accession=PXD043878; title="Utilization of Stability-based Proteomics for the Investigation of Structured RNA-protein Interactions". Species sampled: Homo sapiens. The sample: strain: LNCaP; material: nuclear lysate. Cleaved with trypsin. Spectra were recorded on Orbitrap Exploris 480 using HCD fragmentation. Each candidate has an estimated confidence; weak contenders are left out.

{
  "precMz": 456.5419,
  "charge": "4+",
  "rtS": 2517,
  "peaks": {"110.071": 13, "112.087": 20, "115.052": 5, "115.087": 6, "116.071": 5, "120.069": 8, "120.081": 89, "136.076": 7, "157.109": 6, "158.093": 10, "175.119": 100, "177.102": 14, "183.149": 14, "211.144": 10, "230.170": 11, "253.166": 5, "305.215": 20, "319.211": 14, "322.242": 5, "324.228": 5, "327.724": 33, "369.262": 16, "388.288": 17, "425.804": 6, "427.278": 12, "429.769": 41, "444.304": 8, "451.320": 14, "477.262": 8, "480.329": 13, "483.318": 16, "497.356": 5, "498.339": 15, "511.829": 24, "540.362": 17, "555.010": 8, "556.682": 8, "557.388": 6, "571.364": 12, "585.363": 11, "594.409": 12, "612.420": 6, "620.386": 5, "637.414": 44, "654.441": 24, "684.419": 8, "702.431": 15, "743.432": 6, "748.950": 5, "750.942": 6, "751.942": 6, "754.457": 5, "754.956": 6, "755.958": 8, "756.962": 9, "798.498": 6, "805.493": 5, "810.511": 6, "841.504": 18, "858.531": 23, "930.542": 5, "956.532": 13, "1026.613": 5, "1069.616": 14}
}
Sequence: [+304.2071]-K[+304.2071]LDGFPLLRR, near certain, 99%
Modified residues: a TMTpro tag on the N-terminus and a TMTpro tag on K1
Precursor error: -2.9 ppm
Species: Homo sapiens
Precursor neutral mass: 1822.138 Da
Annotated peaks: 175.119 (y1 +R), 444.304 (y3 +LR), 557.388 (y4 +L), 654.441 (y5 +P), 327.724 (y5(2+)), 858.531 (y7 +GF), 429.769 (y7(2+)), 369.262 (b1(2+) +[+304.2071]-K[+304.2071]), 425.804 (b2(2+) +L), 483.318 (b3(2+) +D), 511.829 (b4(2+) +G), 585.363 (b5(2+) +F), 157.109 (y1-18), 158.093 (y1-17), 427.278 (y3-17), 540.362 (y4-17), 637.414 (y5-17), 319.211 (y5-17(2+)), 841.504 (y7-17), 956.532 (y8-17), 1069.616 (y9-17), 183.149 (internal PL-28), 211.144 (internal PL), 324.228 (internal PLL), 480.329 (internal PLLR), 112.087 (Imm-R-17), 120.081 (Imm-F), 305.215 (intact tag)